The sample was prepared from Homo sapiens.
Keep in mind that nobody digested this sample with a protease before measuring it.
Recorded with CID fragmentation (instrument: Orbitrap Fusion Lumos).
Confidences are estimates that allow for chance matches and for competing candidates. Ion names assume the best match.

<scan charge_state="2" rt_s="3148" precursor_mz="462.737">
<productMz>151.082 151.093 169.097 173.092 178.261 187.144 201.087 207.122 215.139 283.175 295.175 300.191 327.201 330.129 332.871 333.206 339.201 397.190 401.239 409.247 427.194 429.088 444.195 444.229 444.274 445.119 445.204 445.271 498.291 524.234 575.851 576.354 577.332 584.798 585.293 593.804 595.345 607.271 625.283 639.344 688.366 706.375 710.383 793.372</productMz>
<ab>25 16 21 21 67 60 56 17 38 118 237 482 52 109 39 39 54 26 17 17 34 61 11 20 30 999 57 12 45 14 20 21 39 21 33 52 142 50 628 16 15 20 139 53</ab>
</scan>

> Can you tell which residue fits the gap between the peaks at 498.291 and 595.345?
The separation is 97.054, consistent with proline (P) at residue mass 97.053.

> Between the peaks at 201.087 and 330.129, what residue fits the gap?
The observed gap, 129.042, agrees with the residue mass of glutamate (E), 129.043.

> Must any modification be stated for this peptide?
None to report.

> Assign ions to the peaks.
PA internal 169.097 | a2 173.092 | b2 201.087 | y3 300.191 | b3 330.129 | y4 401.239 | y5 498.291 | b5 524.234 | y6-H2O 577.332 | y6 595.345 | b6-H2O 607.271 | b6 625.283 | y7-H2O 706.375 | b8 793.372

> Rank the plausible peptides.
AEEPPTPAL
Match confidence: confident

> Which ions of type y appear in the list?
y3, y4, y5 and y6.

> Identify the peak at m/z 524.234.
Identity of m/z 524.234: b5 - the first 5 residues (AEEPP), charge 1+.

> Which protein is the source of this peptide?
Pleckstrin homology domain-containing family O member 1 (PLEKHO1, Q53GL0), residues 291 to 299.